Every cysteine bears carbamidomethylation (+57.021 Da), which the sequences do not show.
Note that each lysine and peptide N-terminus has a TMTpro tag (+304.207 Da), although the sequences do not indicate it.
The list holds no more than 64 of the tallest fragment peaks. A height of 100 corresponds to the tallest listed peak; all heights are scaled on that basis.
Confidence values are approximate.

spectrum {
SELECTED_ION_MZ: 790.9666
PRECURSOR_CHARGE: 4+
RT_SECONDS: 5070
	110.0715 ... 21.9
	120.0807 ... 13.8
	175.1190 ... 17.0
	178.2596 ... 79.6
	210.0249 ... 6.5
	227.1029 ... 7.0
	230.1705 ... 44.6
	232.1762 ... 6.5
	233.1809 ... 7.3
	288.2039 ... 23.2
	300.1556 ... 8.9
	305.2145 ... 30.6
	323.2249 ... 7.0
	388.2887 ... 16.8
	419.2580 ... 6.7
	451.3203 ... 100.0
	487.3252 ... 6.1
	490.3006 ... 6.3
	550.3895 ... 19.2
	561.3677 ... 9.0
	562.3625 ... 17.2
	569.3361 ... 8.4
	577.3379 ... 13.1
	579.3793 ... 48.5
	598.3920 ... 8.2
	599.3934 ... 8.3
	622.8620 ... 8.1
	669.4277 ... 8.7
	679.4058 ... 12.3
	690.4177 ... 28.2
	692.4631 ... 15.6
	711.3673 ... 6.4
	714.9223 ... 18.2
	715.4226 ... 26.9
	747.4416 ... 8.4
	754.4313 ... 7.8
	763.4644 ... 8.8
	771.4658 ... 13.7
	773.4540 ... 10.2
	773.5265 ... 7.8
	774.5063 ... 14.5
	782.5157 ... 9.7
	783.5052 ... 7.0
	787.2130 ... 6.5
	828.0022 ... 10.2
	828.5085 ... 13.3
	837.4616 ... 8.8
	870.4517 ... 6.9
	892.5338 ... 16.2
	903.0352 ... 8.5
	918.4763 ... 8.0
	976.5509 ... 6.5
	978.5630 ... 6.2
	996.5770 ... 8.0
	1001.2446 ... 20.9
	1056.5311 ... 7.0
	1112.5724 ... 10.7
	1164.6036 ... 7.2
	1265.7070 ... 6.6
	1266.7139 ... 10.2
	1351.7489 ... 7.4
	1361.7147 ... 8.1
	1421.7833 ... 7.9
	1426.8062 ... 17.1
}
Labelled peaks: {"y1": 175.1190, "y2": 288.2039, "cleaved tag": 305.2145, "b1": 419.2580, "b5(2+)": 622.8620, "b6(2+)": 679.4058, "b3": 711.3673, "b7(2+)": 714.9223, "b7(2+) isotope": 715.4226, "b8(2+)": 771.4658, "b9(2+)": 828.0022, "b9(2+) isotope": 828.5085, "y8": 1265.7070}
Suggested sequence: NYEKTLAILQIESEKAELR, fairly high, 90%
Modified residues: only the fixed ones
Formula: C123[13C]21H241N29[15N]6O42
Precursor error: +1.5 ppm
Bonds covered: 10 of 18
Observed mass: 3159.837 Da

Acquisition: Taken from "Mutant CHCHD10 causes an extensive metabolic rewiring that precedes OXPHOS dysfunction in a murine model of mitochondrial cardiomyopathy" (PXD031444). The biological source of the sample is Mus musculus. Recorded for this sample: material: heart. Digestion of the proteins employed trypsin. Instrument: Orbitrap Fusion Lumos; fragmentation: HCD.